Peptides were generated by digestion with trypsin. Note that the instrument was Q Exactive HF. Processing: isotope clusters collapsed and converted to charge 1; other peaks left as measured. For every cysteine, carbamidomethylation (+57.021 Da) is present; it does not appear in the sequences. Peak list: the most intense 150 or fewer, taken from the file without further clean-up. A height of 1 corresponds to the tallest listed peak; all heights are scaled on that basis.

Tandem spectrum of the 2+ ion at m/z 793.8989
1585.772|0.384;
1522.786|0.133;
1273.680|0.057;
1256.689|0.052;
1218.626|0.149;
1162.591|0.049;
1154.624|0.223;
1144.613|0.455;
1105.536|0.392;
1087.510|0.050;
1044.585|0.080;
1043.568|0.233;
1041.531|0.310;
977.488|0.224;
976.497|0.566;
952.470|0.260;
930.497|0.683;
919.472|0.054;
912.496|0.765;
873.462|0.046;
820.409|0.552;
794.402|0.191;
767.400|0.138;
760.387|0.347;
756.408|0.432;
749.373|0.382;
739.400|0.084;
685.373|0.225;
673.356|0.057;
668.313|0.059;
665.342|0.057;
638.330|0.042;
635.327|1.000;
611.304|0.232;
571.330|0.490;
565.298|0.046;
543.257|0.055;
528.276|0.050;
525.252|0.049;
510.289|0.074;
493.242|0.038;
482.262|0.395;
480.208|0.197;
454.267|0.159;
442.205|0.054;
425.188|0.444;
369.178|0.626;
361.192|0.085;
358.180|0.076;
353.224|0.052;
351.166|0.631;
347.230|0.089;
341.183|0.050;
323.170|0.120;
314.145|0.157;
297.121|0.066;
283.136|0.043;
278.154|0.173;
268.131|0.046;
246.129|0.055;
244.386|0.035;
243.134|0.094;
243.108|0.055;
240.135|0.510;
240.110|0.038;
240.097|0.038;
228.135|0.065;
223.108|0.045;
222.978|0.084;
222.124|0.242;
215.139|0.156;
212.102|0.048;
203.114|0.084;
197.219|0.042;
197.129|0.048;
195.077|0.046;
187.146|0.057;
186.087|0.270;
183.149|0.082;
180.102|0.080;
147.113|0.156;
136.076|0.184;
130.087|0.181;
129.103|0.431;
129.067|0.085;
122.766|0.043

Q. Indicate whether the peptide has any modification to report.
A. Yes, namely cyclisation to pyroglutamate on the N-terminus and oxidation on M12.

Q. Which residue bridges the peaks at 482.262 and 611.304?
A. The residue matching the gap of 129.042 is glutamate (E), residue mass 129.043.

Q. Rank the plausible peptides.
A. [-17.0265]-QKELEGVANPIM[+15.9949]MK
Probability correct: 95%

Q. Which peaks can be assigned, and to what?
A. y1-H2O+ = 129.103, y1-NH3+ = 130.087, y1+ = 147.113, int AN = 186.087, int NP = 212.102, int EL-CO = 215.139, b2-H2O+ = 222.124, b2-NH3+ = 223.108, int GVA = 228.135, b2+ = 240.135, int EL = 243.134, y2+ = 278.154, a3+ = 341.183, b3-H2O+ = 351.166, int PIM[+15.9949] = 358.180, y3-CH4SO+ = 361.192, b3+ = 369.178, y3+ = 425.188, a4+ = 454.267, b4+ = 482.262, y5-CH4SO+ = 571.330, b5+ = 611.304, y5+ = 635.327, y12-H2O++ = 665.342, y6-CH4SO+ = 685.373, a7+ = 739.400, y6+ = 749.373, y7-CH4SO+ = 756.408, b7+ = 767.400, y7+ = 820.409, y9-CH4SO+ = 912.496, y8+ = 919.472, b9+ = 952.470, y9+ = 976.497, y10+ = 1105.536, b11-H2O+ = 1144.613, y11-CH4SO+ = 1154.624, y11+ = 1218.626